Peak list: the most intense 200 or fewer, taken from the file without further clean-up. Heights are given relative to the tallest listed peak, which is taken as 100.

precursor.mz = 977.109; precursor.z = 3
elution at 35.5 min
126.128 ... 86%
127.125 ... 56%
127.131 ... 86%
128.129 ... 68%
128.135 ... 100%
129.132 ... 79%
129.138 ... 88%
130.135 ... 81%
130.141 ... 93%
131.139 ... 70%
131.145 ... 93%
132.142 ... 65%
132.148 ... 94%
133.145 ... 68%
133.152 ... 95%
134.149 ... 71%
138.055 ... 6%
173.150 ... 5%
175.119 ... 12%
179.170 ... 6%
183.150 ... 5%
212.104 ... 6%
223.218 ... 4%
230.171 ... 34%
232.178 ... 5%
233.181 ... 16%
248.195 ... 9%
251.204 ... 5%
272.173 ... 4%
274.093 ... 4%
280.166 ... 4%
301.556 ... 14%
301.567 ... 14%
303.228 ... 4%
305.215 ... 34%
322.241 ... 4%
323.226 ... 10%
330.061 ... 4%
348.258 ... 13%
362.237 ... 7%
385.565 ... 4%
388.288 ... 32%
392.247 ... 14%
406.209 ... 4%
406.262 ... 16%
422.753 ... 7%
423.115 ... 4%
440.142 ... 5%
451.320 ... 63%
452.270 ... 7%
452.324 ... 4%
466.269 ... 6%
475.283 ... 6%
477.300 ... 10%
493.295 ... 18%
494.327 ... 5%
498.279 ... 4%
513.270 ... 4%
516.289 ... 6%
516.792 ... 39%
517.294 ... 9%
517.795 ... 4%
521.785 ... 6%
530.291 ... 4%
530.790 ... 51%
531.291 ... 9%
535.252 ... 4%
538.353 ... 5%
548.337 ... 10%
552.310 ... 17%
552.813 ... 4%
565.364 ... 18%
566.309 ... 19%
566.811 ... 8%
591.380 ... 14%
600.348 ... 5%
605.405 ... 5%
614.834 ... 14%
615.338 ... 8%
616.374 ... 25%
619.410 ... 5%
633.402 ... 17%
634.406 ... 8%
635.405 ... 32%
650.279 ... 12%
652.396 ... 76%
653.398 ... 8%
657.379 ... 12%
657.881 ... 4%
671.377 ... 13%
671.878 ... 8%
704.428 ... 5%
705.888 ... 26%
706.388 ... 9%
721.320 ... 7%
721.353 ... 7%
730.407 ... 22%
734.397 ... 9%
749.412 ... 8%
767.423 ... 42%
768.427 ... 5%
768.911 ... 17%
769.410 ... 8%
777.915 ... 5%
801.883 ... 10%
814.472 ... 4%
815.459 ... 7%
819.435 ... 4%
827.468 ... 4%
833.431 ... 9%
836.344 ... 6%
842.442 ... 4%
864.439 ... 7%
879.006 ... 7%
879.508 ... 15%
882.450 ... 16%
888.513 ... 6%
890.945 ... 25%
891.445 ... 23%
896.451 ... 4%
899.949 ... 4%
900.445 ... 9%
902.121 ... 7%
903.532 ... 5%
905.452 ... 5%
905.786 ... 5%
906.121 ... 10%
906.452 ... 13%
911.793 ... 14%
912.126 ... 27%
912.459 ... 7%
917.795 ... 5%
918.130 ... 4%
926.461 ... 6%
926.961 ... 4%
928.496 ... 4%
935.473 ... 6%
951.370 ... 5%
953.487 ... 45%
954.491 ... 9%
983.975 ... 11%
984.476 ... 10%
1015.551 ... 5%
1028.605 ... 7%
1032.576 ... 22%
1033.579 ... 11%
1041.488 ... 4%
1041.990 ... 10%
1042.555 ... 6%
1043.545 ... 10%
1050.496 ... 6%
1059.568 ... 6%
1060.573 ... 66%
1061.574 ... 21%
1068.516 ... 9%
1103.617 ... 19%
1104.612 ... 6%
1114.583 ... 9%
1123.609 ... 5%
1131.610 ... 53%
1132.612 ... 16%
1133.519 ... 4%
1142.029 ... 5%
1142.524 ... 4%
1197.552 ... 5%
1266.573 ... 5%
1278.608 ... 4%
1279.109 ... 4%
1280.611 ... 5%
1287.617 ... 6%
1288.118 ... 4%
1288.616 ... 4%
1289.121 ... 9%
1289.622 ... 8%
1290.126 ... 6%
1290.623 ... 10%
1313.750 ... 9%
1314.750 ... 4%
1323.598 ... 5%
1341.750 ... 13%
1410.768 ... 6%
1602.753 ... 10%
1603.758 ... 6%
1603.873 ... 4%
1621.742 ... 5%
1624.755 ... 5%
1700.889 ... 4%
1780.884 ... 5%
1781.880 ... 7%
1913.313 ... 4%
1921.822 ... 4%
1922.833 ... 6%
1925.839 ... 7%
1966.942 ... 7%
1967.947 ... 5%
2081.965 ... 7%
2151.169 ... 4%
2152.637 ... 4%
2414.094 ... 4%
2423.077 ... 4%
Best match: [TMTpro]-TARPNSEAPLS[Phospho]GS[Phospho]EDADDSNK[TMTpro]
Estimated confidence: 99%
Modified residues: a TMTpro tag on the N-terminus, phosphorylation on S11, phosphorylation on S13 and a TMTpro tag on K21; Calculated monoisotopic mass: 2928.3037 Da; Intensity explained: 68%; Protein match: Eukaryotic translation initiation factor 5B (Eif5b, Q05D44); Residues: 127-147; Species: Mus musculus; Measured neutral mass: 2928.305 Da; Residues the ladder does not order: P4-N5, S11-S13
Peaks accounted for: 451.32 (y1), 565.36 (y2), 652.40 (y3), 767.42 (y4), 882.45 (y5), 953.49 (y6), 1068.52 (y7), 1197.55 (y8), 406.26 (b1), 477.30 (b2), 633.40 (b3), 422.75 (b5^2), 466.27 (b6^2), 1060.57 (b7), 530.79 (b7^2), 1131.61 (b8), 566.31 (b8^2), 614.83 (b9^2), 1341.75 (b10), 671.38 (b10^2), 548.34 (y2-NH3), 749.41 (y4-H2O), 864.44 (y5-H2O), 935.47 (y6-H2O), 1050.50 (y7-H2O), 1266.57 (y9-H3PO4), 1323.60 (y10-H3PO4), 616.37 (b3-NH3), 827.47 (b5-NH3), 1042.56 (b7-H2O), 1043.55 (b7-NH3), 521.79 (b7-H2O^2), 1114.58 (b8-NH3), 1410.77 (b11-H3PO4), 705.89 (b11-H3PO4^2), 734.40 (b12-H3PO4^2), 605.41 (a3), 1032.58 (a7), 1103.62 (a8), 1313.75 (a10), 212.10 (int(PN)), 305.22 (intact tag), 126.13 (reporter), 127.13 (reporter), 127.13 (reporter), 128.13 (reporter), 128.14 (reporter), 129.13 (reporter), 129.14 (reporter), 130.14 (reporter), 130.14 (reporter), 131.14 (reporter), 131.15 (reporter), 132.14 (reporter), 132.15 (reporter), 133.15 (reporter), 133.15 (reporter), 134.15 (reporter), 452.32 (y1+i), 531.29 (b7^2+i), 566.81 (b8^2+i), 615.34 (b9^2+i), 634.41 (b3+i), 653.40 (y3+i), 671.88 (b10^2+i), 706.39 (b11-H3PO4^2+i), 768.43 (y4+i), 954.49 (y6+i), 1033.58 (a7+i), 1061.57 (b7+i), 1104.61 (a8+i), 1132.61 (b8+i), 1314.75 (a10+i)

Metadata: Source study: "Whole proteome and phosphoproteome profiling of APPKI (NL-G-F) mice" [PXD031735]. The sample originates from Mus musculus. Brain proteome and phosphoproteome of APP knock-in (NL-G-F) mice were profiled with TMT labelling and compared with wild type controls to understand molecular changes in amyloid pathology. Sample details: material: brain. Protease used: trypsin. Data were collected with HCD fragmentation on Q Exactive HF.